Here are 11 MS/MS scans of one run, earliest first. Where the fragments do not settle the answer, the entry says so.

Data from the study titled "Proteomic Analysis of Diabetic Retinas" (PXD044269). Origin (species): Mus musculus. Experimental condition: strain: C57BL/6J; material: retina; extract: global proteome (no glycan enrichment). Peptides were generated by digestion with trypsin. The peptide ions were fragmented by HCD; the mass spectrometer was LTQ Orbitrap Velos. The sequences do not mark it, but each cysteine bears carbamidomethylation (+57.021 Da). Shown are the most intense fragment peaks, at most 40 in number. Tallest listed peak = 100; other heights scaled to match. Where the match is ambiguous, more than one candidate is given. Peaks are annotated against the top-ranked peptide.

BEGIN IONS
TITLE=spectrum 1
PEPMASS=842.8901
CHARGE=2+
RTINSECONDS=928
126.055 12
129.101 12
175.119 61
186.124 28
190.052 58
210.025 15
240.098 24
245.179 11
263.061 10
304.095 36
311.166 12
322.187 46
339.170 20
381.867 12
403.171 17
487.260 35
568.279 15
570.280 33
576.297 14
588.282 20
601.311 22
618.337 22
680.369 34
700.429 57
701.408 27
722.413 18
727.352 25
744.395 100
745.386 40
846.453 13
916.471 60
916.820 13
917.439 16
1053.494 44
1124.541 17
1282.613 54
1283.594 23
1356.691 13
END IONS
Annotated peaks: 175.12 [y1 +R] | 487.26 [y4 +PNT] | 601.31 [y5 +N] | 1053.49 [y9] | 1124.54 [y10 +A] | 1282.61 [y12 +GT] | 190.05 [b1 +[Acetyl]-M[Oxidation]] | 304.10 [b2 +N] | 403.17 [b3 +V] | 240.10 [b2-CH4SO]
Top candidate: [Acetyl]-M[Oxidation]NVGTAHSEVNPNTR (very high)
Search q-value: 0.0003 | Order taken from the database: G4-T5, H7-V10, P12-T14

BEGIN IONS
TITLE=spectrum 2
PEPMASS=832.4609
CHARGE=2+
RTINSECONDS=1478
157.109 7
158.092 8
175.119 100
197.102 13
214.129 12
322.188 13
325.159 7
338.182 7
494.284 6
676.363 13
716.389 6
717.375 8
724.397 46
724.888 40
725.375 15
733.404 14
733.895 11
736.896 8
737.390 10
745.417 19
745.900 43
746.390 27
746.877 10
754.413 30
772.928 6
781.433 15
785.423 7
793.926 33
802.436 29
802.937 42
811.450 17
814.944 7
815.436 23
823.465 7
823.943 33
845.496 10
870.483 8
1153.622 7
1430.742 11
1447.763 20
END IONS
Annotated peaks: 175.12 [y1 +R] | 494.28 [y3 +YR] | 214.13 [b2 +GR] | 745.42 [b12++] | 157.11 [y1-H2O] | 158.09 [y1-NH3] | 717.38 [y11-NH3++] | 197.10 [b2-NH3] | 325.16 [b3-NH3] | 870.48 [b7-NH3] | 1153.62 [b10-NH3] | 736.90 [b12-NH3++] | 823.47 [precursor-H2O++] | 823.94 [precursor-NH3++] | 737.39 [b12-NH3++ isotope]
Top candidate: GRQYLLRPGEYRR (high)
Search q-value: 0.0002 | Order taken from the database: G1-R2, Q3-E10, Y11-R12

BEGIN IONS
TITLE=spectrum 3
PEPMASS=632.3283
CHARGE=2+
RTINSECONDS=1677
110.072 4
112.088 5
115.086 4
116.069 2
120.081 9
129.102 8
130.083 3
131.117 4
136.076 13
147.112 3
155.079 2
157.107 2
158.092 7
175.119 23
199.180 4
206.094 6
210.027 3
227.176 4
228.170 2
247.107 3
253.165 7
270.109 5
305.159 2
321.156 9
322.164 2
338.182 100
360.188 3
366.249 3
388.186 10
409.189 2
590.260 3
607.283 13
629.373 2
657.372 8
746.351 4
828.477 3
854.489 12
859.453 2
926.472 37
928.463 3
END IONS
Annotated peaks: 175.12 [y1 +R] | 338.18 [y2 +Y] | 607.28 [y5 +PGD] | 388.19 [b3 +[Gln->pyro-Glu]-QYL] | 657.37 [b5 +LR] | 926.47 [b8 +PGD] | 157.11 [y1-H2O] | 158.09 [y1-NH3] | 321.16 [y2-NH3] | 590.26 [y5-NH3] | 746.35 [y6-NH3] | 247.11 [a2] | 360.19 [a3] | 629.37 [a5] | 199.18 [int LL-CO] | 227.18 [int LL] | 270.11 [int PGD] | 112.09 [immonium R-NH3] | 136.08 [immonium Y]
Top candidate: [Gln->pyro-Glu]-QYLLRPGDYR (high)
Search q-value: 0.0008 | Order taken from the database: Q1-L3, L4-R5, P6-D8

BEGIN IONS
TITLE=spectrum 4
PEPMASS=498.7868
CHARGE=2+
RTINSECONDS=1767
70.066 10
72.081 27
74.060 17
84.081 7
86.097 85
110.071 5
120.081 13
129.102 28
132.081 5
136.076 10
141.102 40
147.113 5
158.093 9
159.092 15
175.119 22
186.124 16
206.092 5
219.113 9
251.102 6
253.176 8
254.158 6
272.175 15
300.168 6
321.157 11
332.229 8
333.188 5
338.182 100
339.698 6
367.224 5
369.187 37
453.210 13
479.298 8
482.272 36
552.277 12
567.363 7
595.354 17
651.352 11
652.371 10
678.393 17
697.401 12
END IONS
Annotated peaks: 147.11 [y1 +K] | 332.23 [y3 +GK] | 479.30 [y4 +F] | 697.40 [y6 +AF] | 300.17 [b2 +IW] | 129.10 [y1-H2O] | 272.18 [a2] | 84.08 [immonium K-NH3] | 86.10 [immonium L/I] | 120.08 [immonium F] | 159.09 [immonium W]
Top candidate: IWAFFGKK (very high)
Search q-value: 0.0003 | Order taken from the database: I1-W2, A3-F4, G6-K7

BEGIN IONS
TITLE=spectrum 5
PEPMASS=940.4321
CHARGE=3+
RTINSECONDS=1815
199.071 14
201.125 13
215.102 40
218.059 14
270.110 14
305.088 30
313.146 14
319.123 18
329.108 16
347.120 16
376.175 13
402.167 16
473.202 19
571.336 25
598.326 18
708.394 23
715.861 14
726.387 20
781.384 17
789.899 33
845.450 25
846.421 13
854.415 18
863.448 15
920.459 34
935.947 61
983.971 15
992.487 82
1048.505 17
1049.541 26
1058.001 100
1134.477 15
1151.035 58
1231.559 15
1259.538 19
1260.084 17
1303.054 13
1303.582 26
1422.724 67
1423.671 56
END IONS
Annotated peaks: 598.33 [y4] | 726.39 [y5 +Q] | 863.45 [y6 +H] | 920.46 [y7 +G] | 1048.51 [y8 +Q] | 789.90 [y12++] | 854.42 [y13++ +E] | 935.95 [y14++ +Y] | 992.49 [y15++ +L] | 1058.00 [y16++ +M] | 1151.04 [y17++ +W] | 215.10 [b2 +VD] | 846.42 [y6-NH3] | 781.38 [y12-NH3++] | 983.97 [y15-NH3++] | 218.06 [int GC] | 305.09 [int SGC]
Top candidate: VDSGCWMLYERPNYQGHQYFLR (very high)
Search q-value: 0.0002 | Order taken from the database: V1-D2, S3-C5, R11-Y14, Y19-R22

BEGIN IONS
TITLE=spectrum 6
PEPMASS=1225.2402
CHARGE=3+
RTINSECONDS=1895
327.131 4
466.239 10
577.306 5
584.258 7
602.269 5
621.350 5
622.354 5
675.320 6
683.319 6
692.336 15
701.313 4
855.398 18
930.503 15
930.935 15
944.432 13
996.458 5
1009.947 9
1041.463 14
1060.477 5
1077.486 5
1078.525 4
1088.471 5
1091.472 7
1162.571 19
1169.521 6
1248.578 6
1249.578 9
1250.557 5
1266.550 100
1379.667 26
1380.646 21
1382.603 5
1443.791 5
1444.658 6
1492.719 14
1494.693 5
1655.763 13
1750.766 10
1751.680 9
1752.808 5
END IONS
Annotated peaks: 466.24 [y3 +YQR] | 692.34 [y5 +PE] | 855.40 [y6 +Y] | 1041.46 [y8 +GE] | 1169.52 [y9 +Q] | 1266.55 [y10 +P] | 1379.67 [y11 +L] | 1492.72 [y12 +I] | 1655.76 [y13 +Y] | 701.31 [b7] | 1248.58 [b11] | 944.43 [b17++] | 1009.95 [b18++ +M] | 1091.47 [b19++ +Y] | 675.32 [y5-NH3] | 683.32 [b7-H2O] | 1249.58 [b11 isotope]
Top candidate: VEGGTWAVYERPNFSGHMYILPQGEYPEYQR (high)
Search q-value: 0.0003 | Order taken from the database: V1-A7, V8-R11, P12-H17, G24-E25, P27-E28, Y29-R31

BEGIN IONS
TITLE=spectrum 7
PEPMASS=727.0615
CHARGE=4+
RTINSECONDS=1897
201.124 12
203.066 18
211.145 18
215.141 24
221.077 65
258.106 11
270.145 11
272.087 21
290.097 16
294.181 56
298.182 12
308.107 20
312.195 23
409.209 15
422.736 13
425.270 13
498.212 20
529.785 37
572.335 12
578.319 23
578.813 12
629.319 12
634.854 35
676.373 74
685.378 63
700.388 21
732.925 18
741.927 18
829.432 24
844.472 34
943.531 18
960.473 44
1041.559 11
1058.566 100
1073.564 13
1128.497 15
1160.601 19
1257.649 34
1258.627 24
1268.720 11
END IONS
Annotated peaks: 425.27 [y3 +HLR] | 572.34 [y4 +F] | 700.39 [y5 +Q] | 829.43 [y6 +E] | 960.47 [y7 +M] | 1073.56 [y8 +I] | 1160.60 [y9 +S] | 1257.65 [y10 +P] | 629.32 [y10++]
Top candidate: GDFNGQMYETTEDCPSIMEQFHLR (high)
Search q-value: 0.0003 | Order taken from the database: G1-C14, H22-R24

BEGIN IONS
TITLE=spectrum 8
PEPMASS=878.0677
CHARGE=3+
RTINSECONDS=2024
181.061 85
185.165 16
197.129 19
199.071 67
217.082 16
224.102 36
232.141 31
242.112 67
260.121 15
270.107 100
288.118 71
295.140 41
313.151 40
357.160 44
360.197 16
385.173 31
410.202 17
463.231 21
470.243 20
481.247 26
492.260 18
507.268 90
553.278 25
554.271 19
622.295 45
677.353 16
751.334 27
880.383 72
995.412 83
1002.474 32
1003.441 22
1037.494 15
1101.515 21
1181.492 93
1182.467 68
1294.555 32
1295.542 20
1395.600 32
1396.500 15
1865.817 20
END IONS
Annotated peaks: 232.14 [y2 +GR] | 360.20 [y3 +Q] | 507.27 [y4 +F] | 622.30 [y5 +D] | 751.33 [y6 +E] | 880.38 [y7 +E] | 995.41 [y8 +D] | 1181.49 [y9 +W] | 1294.56 [y10 +L] | 1395.60 [y11 +T] | 217.08 [b2 +[Acetyl]-SS] | 288.12 [b3 +A] | 385.17 [b4 +P] | 1003.44 [y17-NH3++] | 199.07 [b2-H2O] | 270.11 [b3-H2O] | 260.12 [a3] | 197.13 [int PV] | 224.10 [int PGS-H2O] | 242.11 [int PGS] | 313.15 [int APGS] | 357.16 [int PVC] | 410.20 [int PAPGS] | 470.24 [int PVCL]
Top candidate: [Acetyl]-SSAPAPGSAPVCLTLWDEEDFQGR (very high)
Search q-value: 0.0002 | Order taken from the database: S1-S2, A5-L13, G23-R24

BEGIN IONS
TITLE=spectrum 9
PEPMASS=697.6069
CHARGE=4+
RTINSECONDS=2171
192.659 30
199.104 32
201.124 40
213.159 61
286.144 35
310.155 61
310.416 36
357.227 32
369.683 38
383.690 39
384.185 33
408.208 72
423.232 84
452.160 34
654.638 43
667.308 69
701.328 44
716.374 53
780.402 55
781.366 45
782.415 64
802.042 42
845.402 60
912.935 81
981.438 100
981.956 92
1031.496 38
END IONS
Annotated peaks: 423.23 [y3 +TFR] | 667.31 [y5 +ED] | 408.21 [b3 +NRH] | 310.16 [b5++ +PN] | 383.69 [b6++ +F] | 716.37 [b12-H2O++]
Top candidate: NRHPNFLVVEKDTTINEIEDTFR (high)
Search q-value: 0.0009 | Order taken from the database: N1-H3, P4-N5, L7-I18, E19-D20, T21-R23

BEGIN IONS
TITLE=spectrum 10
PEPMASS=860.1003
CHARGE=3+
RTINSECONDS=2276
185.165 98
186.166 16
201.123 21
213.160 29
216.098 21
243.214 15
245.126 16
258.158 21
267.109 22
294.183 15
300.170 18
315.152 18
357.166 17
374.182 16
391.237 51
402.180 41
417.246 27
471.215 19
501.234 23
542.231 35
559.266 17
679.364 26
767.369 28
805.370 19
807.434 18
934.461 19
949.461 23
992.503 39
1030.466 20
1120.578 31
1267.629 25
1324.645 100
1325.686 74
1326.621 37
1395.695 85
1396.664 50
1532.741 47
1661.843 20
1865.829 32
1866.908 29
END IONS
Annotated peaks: 417.25 [y3 +LER] | 679.36 [y5 +YV] | 807.43 [y6 +Q] | 992.50 [y8 +GQ] | 1120.58 [y9 +Q] | 1267.63 [y10 +F] | 1324.65 [y11 +G] | 1395.70 [y12 +A] | 1532.74 [y13 +H] | 213.16 [b2 +VL] | 185.17 [a2] | 201.12 [int LS] | 216.10 [int SGA] | 267.11 [int EH]
Top candidate: VLSGAWVGFEHAGFQGQQYVLER (high)
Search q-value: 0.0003 | Order taken from the database: V1-L2, S3-E10, G16-Q17, Y19-V20, L21-R23

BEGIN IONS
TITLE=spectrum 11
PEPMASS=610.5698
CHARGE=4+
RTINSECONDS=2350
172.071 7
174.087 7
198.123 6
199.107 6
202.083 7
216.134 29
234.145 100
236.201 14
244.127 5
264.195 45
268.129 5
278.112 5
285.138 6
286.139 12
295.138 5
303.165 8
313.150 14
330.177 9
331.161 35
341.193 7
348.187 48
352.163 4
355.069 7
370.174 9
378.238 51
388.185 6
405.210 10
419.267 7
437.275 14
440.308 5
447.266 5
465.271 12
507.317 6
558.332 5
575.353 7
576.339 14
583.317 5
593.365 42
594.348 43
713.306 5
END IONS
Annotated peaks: 341.19 [y3 +HGK] | 583.32 [y5 +EI] | 576.34 [y15+++] | 285.14 [b2 +HF]
Top candidate: HFSPEDLTVKVLEDFVEIHGK (low)